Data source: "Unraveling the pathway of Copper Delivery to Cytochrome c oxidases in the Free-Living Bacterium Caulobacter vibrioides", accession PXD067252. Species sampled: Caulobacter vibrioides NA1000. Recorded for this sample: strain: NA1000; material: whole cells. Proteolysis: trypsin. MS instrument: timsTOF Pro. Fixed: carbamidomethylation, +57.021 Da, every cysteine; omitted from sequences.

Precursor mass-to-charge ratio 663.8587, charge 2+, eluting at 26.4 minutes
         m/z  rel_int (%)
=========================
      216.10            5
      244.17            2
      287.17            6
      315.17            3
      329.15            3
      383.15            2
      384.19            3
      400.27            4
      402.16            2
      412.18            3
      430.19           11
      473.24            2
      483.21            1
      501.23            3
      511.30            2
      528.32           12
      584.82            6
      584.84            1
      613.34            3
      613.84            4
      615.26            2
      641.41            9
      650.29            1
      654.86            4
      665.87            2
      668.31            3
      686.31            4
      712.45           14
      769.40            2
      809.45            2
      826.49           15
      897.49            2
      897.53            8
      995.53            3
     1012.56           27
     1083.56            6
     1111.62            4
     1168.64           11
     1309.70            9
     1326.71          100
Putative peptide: TGGVDANALQRPK
How sure: 0.99
Lower-ranked matches: none close
Mods: none
Calculated monoisotopic mass: 1325.7052 Da
Explained intensity: 90%
Bond coverage: 11 of 12
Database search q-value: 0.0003
Organism: Caulobacter vibrioides
Precursor neutral mass: 1325.703 Da
Peak identities:
b3+ 216.10
y2+ 244.17
a4+ 287.17
b4+ 315.17
y3+ 400.27
b5-H2O+ 412.18
b5+ 430.19
a6+ 473.24
b6+ 501.23
y4-NH3+ 511.30
y4+ 528.32
y11++ 584.82
y12++ 613.34
y12++ isotope 613.84
y5+ 641.41
precursor-H2O++ 654.86
b8-H2O+ 668.31
b8+ 686.31
y6+ 712.45
y7-NH3+ 809.45
y7+ 826.49
y8+ 897.53
y9-NH3+ 995.53
y9+ 1012.56
b11+ 1083.56
y10+ 1111.62
y11+ 1168.64
precursor+ 1326.71